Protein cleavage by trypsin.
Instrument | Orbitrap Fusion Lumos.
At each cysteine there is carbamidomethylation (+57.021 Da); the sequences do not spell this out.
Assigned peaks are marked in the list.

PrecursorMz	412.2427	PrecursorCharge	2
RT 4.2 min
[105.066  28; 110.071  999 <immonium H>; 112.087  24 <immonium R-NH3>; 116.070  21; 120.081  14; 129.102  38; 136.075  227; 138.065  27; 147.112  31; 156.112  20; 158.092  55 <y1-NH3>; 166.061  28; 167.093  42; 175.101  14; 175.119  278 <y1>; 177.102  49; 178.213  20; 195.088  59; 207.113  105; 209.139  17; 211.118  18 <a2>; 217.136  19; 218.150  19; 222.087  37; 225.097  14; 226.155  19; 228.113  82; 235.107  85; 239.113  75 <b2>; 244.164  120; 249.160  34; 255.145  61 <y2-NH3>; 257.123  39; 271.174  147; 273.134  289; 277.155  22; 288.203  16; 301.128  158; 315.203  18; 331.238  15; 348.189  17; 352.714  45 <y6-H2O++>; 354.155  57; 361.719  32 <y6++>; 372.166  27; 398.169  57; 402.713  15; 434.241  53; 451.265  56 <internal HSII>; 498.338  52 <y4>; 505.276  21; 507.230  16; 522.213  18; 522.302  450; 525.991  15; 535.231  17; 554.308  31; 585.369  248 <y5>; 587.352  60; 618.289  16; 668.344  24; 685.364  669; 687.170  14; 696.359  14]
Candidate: THSIIPR
Estimated probability: 0.50
Not ruled out: HTSLPIR (prob. 0.10)
Measured neutral mass: 822.471 Da